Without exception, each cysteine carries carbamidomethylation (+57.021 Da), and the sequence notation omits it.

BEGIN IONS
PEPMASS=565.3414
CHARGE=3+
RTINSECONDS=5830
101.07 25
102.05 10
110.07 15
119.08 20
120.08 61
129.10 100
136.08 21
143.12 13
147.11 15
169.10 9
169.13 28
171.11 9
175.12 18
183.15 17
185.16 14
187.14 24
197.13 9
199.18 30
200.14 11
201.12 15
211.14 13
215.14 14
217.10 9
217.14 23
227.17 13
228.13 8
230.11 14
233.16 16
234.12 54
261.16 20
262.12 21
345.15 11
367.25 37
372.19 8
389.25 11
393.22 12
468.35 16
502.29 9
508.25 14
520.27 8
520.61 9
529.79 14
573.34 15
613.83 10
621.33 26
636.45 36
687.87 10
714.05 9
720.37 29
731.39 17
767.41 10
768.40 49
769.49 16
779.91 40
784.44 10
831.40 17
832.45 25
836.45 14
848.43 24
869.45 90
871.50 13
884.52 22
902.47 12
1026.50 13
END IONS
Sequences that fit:
1. LLKLPAPIQM(+15.99)ALQNK, low
2. LLKLPAPIQM(+15.99)AIQNK, low
Assignments, taking the likeliest candidate:
- Imm-Q, 101.07
- y(1)-H2O, 129.10
- y(1), 147.11
- b(3)-H2O++, 169.13
- a(2), 199.18
- b(2), 227.17
- y(2), 261.16
- b(7)++, 367.25
- y(3)-NH3, 372.19
- b(4), 468.35
- y(4), 502.29
- y(9)++, 529.79
- y(11)++, 613.83
- b(6), 636.45
- y(6), 720.37
- y(7)-CH4SO, 784.44
- y(7)-NH3, 831.40
- y(7), 848.43
Another precursor seems to contribute: NFTFLDFAR, charge 2, m/z 565.78; its peaks: y(1) 175.12, b(2) 262.12, y(3) 393.22, y(4) 508.25, y(5) 621.33, y(6) 768.40, y(7) 869.45

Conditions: Enzyme used for proteolysis: trypsin. Fragmentation by HCD; spectra measured on Orbitrap Exploris 480.